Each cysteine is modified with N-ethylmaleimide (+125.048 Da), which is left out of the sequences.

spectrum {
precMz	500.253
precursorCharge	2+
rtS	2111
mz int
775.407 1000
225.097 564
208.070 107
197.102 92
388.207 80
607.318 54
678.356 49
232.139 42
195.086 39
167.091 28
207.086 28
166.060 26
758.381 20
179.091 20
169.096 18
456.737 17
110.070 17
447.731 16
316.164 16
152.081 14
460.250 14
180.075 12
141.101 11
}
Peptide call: SHPAFVEGR
Confidence: 0.99
Modified residues: none; Elemental formula: C44H66N14O13; Matched intensity: 89%; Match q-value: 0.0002; Measured neutral mass: 998.491 Da; Termini: one end was not made by the enzyme
Annotation: 775.407 -> y7, 225.097 -> b2, 197.102 -> a2, 388.207 -> y7^2, 607.318 -> y5, 678.356 -> y6, 232.139 -> y2, 207.086 -> b2-H2O, 758.381 -> y7-NH3, 169.096 -> internal-PA, 456.737 -> y8^2, 110.070 -> imm. H, 447.731 -> y8-H2O^2, 316.164 -> internal-PAF, 460.250 -> y4, 141.101 -> internal-PA-CO

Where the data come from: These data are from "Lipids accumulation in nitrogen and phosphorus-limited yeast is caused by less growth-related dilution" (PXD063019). The study covers Yarrowia lipolytica and Rhodotorula toruloides. Recorded for this sample: strain: IFO0880; material: cells; method: label-free data-dependent acquisition, Orbitrap Fusion Lumos. Protease: trypsin. Tandem mass spectra were obtained by HCD.